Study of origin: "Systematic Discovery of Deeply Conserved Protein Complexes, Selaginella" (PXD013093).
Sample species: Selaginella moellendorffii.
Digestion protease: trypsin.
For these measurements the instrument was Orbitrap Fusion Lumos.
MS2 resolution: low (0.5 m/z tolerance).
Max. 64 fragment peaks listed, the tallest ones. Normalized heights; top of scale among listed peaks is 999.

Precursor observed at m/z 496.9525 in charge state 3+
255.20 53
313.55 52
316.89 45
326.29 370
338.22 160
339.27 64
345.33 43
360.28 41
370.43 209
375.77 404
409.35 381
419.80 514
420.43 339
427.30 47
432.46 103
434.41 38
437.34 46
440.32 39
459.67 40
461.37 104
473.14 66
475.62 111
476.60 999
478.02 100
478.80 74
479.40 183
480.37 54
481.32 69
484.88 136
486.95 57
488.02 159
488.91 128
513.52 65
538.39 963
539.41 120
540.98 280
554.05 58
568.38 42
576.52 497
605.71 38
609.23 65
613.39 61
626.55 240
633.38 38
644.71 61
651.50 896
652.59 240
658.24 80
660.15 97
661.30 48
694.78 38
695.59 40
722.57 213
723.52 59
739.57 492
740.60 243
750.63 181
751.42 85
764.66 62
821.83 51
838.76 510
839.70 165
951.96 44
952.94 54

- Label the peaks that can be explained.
  338.22 → y2
409.35 → y3
538.39 → y4
651.50 → y5
326.29 → y5 2+
750.63 → y6
375.77 → y6 2+
432.46 → y7 2+
660.15 → y11 2+
695.59 → y12 2+
513.52 → b5
626.55 → b6
739.57 → b7
370.43 → b7 2+
838.76 → b8
419.80 → b8 2+
476.60 → b9 2+
540.98 → b10 2+
576.52 → b11 2+
722.57 → b7-NH3
539.41 → y4 iso1
652.59 → y5 iso1
723.52 → b7-NH3 iso1
740.60 → b7 iso1
839.70 → b8 iso1

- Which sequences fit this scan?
  VANEVLIVIEAYR
ID confidence: almost certain

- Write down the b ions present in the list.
  b5, b6, b7, b8, b9, b10 and b11.

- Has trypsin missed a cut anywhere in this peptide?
  No.

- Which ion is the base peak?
  m/z 476.60 is due to b9 2+, that is, the first 9 residues (VANEVLIVI), charge 2+.

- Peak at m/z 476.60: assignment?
  The annotation at m/z 476.60 is b9 2+, which stands for the first 9 residues (VANEVLIVI), charge 2+.